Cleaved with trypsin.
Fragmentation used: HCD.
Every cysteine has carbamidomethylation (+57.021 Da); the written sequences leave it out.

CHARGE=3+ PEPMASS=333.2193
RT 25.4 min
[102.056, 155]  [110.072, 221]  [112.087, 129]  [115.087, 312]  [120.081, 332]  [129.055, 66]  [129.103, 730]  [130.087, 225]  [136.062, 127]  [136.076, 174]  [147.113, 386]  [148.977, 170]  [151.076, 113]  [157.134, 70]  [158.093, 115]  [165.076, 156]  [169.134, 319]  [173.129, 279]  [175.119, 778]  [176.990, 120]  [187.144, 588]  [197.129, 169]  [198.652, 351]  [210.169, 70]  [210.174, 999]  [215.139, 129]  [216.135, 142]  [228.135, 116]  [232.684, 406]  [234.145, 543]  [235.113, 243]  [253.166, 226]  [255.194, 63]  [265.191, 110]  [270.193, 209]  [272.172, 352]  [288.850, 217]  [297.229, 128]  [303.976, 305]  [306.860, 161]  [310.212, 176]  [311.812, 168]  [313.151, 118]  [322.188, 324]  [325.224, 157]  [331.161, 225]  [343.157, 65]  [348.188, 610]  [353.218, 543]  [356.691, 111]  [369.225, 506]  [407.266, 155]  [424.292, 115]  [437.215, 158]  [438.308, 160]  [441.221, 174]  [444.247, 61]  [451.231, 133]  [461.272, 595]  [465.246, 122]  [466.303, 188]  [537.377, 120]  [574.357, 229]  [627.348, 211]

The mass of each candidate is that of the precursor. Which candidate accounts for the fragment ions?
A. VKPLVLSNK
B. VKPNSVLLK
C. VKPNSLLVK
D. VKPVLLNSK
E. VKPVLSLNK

The answer is VKPVLLNSK, option D.

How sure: 99%
Labelled peaks:
129.10: y1-H2O
130.09: y1-NH3
147.11: y1
216.14: y2-H2O
234.15: y2
297.23: a3
310.21: int. PVL
325.22: b3
331.16: y3-NH3
348.19: y3
407.27: b4-NH3
424.29: b4
438.31: int. KPVL
444.25: y4-NH3
461.27: y4
537.38: b5
574.36: y5